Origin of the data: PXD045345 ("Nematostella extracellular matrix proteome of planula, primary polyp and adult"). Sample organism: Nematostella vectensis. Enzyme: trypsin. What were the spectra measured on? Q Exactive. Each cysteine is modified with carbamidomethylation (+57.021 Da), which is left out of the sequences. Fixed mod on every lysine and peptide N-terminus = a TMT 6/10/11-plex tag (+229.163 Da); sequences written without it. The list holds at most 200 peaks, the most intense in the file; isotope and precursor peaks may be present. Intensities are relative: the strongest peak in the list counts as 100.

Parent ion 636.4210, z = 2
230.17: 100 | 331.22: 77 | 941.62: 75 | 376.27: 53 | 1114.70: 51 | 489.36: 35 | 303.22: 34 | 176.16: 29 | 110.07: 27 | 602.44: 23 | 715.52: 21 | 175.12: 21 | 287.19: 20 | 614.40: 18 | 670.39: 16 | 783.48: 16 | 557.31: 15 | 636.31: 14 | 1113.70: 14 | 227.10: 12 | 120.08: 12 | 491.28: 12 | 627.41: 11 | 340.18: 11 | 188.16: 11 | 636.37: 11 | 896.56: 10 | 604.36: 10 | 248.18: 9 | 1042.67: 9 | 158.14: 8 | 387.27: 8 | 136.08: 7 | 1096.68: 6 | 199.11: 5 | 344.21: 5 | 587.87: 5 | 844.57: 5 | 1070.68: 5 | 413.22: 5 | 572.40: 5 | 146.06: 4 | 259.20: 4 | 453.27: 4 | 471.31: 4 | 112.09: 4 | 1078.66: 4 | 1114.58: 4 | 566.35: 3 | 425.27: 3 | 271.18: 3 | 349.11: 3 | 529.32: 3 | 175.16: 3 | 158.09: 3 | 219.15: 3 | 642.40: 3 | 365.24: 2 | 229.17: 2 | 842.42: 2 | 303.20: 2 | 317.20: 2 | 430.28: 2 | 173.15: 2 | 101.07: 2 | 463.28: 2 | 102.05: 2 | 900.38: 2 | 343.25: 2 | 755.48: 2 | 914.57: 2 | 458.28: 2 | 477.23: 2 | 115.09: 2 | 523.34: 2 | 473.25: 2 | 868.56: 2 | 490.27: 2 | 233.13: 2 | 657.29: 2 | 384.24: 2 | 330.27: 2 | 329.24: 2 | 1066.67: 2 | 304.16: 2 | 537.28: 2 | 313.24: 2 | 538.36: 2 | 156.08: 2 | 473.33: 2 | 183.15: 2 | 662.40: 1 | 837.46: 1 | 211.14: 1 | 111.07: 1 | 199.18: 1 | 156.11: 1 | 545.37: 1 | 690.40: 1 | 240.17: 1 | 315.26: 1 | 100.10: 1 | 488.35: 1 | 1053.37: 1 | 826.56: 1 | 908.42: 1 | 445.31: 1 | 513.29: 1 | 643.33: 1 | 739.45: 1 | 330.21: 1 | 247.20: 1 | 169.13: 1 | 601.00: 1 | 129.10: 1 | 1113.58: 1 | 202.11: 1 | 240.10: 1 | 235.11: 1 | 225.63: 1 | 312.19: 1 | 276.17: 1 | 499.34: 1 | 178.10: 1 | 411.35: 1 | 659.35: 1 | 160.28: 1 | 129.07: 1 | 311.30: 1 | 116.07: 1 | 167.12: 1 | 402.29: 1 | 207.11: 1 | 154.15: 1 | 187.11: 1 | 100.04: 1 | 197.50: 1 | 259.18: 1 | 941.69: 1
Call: TPELLLK (high, 99%)
Modifications: only the fixed ones | Chemical formula: C54[13C]8H108N10[15N]2O15 | Error: +0.7 ppm | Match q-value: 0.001 | Precursor neutral mass: 1270.827 Da
Peak labels: imm E at 102.05 | internal PE-28 at 199.11 | internal PE at 227.10 | cleaved tag at 230.17 | a_1 at 303.22 | b_1 at 331.22 | internal PEL at 340.18 | y_1 at 376.27 | internal PELL at 453.27 | y_6^2 at 471.31 | y_2 at 489.36 | a_3 at 529.32 | b_3 at 557.31 | internal PELLL at 566.35 | y_3 at 602.44 | precursor-18^2 at 627.41 | a_4 at 642.40 | b_4 at 670.39 | y_4 at 715.52 | a_5 at 755.48 | b_5 at 783.48 | y_5-18 at 826.56 | y_5 at 844.57 | a_6 at 868.56 | b_6 at 896.56 | y_6 at 941.62